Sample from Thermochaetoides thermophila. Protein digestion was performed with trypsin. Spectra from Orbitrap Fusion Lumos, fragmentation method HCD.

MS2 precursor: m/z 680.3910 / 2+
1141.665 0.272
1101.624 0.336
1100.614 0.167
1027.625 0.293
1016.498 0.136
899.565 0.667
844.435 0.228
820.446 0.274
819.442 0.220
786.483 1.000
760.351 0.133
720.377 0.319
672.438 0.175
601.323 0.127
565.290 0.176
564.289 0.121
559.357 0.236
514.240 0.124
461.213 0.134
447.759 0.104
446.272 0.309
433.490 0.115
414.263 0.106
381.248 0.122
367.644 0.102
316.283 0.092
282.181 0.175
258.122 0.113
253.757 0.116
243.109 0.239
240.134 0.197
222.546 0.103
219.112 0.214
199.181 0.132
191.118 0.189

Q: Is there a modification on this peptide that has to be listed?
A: Modifications to report: none.

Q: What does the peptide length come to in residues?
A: A total of 12 residues.

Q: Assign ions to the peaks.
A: 446.27: y4; 559.36: y5; 672.44: y6; 786.48: y7; 899.57: y8; 1027.63: y9; 1141.67: y10; 219.11: b2; 461.21: b4; 191.12: a2; 243.11: int(NQ)

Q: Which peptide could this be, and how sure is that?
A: FANQINLLSALR, probability 0.99
Apparently also in the isolation window: AWPALVGVGFGAGR [z=2] - 258.12: b2; 564.29: y6; 720.38: y8; 819.44: y9; 1100.61: y12